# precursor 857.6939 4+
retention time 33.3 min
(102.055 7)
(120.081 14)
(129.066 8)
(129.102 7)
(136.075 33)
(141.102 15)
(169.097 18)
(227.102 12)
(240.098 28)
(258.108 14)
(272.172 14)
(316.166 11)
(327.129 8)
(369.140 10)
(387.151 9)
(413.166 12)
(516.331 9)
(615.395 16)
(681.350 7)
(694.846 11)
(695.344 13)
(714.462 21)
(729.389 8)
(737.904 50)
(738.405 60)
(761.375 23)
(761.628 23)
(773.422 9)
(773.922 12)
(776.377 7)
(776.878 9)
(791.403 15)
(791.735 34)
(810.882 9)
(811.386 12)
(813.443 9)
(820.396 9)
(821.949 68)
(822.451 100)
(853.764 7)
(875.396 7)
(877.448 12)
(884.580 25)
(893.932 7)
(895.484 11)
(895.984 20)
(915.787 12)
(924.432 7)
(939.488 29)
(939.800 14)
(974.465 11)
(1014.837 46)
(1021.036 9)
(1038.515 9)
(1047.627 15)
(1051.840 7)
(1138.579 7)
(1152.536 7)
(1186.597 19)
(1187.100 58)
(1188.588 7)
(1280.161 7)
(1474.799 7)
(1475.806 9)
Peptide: APFISHKDIESYYSFPAPDNTYGIVVNVRK 0.90
Monoisotopic mass: 3426.7248 Da; Error: +6.3 ppm; Matched intensity: 53%; Bond coverage: 12 of 29; Protein's organism: Akkermansia muciniphila; Stretches of unproven order: A1-P2, I4-E10, S11-Y12, P18-T21, Y22-I24, V26-K30
Assignments: 102.055 -> immonium E; 120.081 -> immonium F; 129.102 -> y1-H2O; 136.075 -> immonium Y; 141.102 -> a2; 169.097 -> b2; 316.166 -> b3; 327.129 -> internal PDN; 615.395 -> y5; 694.846 -> b12^2; 695.344 -> b12^2+i; 714.462 -> y6; 729.389 -> y13-NH3^2; 737.904 -> y13^2; 738.405 -> y13^2+i; 773.422 -> y14^2; 773.922 -> y14^2+i; 776.377 -> b13^2; 776.878 -> b13^2+i; 810.882 -> b14-H2O^2; 811.386 -> b14-NH3^2; 813.443 -> y15-NH3^2; 821.949 -> y15^2; 822.451 -> y15^2+i; 895.484 -> y16^2; 895.984 -> y16^2+i; 1047.627 -> y9; 1138.579 -> b10; 1474.799 -> y13; 1475.806 -> y13+i

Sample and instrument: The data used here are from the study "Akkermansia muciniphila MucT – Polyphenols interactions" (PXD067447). Organism(s): Akkermansia muciniphila ATCC BAA-835. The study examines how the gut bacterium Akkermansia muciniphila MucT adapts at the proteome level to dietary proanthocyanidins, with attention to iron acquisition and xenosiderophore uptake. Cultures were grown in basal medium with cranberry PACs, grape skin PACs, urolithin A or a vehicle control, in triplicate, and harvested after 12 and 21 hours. The sample: strain: MucT (ATCC BAA-835); material: cells; medium: basal medium; treatment: vehicle control; time: 12 h. Proteins were subjected to digestion with trypsin. How were the spectra acquired? On Orbitrap Exploris 480, using HCD.